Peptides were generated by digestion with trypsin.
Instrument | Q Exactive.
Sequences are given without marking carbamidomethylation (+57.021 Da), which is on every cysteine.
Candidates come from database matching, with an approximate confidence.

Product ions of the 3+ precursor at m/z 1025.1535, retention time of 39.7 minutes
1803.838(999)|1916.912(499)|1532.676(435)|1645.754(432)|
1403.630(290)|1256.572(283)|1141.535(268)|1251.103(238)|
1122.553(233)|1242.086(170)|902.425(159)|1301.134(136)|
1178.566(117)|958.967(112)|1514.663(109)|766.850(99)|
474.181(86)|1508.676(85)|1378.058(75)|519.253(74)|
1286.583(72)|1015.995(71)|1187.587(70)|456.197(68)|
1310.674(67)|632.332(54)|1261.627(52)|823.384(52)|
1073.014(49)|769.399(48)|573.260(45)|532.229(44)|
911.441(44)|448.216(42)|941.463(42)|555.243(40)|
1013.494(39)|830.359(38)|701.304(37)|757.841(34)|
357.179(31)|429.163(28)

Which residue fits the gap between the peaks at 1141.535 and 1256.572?
The two peaks differ by 115.037; this matches aspartate (D), residue mass 115.027.

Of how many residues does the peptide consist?
The peptide is 29 residues long.

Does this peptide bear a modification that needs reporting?
Modifications to report: none.

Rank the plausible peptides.
SAGEEVQEVDIISAIEFDNSGNHLATGDR 0.99

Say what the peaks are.
448.216,y4
519.253,y5
632.332,y6
769.399,y7
1141.535,y11
1256.572,y12
1403.630,y13
1532.676,y14
766.850,y14++
1645.754,y15
823.384,y15++
1803.838,y17
902.425,y17++
1916.912,y18
958.967,y18++
1073.014,y20++
1122.553,y21++
1251.103,y23++
474.181,b5
573.260,b6
701.304,b7
830.359,b8
1514.663,y14-H2O
757.841,y14-H2O++
1178.566,y22-NH3++
1242.086,y23-H2O++
555.243,b6-H2O
357.179,int EVQ